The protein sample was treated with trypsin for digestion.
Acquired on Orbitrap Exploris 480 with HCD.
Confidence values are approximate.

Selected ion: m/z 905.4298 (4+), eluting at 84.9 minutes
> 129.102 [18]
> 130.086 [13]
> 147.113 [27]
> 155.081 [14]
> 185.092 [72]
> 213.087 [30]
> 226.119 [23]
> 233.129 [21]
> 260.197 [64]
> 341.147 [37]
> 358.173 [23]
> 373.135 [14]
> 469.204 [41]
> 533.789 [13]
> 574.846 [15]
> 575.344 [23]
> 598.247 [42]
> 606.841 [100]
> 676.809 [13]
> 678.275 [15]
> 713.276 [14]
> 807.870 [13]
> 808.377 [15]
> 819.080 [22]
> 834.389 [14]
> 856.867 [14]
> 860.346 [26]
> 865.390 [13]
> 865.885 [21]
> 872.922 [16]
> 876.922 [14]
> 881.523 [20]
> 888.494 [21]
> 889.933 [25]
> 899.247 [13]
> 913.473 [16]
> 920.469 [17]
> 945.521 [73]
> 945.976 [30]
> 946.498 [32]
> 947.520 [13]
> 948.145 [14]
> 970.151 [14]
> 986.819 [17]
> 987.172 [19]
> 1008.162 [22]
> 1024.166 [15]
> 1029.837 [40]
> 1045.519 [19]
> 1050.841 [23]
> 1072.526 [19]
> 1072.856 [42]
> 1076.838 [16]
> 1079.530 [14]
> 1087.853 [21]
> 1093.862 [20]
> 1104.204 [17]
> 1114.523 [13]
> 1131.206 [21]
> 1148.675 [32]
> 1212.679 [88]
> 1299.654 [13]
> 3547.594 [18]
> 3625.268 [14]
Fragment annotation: 129.102 is y1-H2O | 130.086 is y1-NH3 | 147.113 is y1 | 155.081 is internal-PG | 185.092 is a2 | 213.087 is b2 | 226.119 is internal-PQ | 260.197 is y2 | 341.147 is b3 | 373.135 is internal-QED | 469.204 is b4 | 574.846 is y11-CH4SO++ | 598.247 is b5 | 606.841 is y11++ | 678.275 is internal-PYSSNE | 713.276 is b6 | 856.867 is b15-NH3++ | 860.346 is b7 | 865.390 is b15++ | 865.885 is b15++ iso1 | 881.523 is y8-CH4SO | 888.494 is y7 | 920.469 is y25+++ | 945.521 is y8 | 1050.841 is y28+++ | 1079.530 is y20++ | 1148.675 is y11-CH4SO | 1212.679 is y11
Interpretation: DPQQEDFLQGRM(ox)PGNPYSSNEPGIGPLM(ox)RDIK
Est. probability: 90%
Other candidates: nothing close
Mods: oxidation on M12 and oxidation on M28; Monoisotopic mass: 3617.6879 Da; Matched intensity: 57%; Bond coverage: 13 of 31; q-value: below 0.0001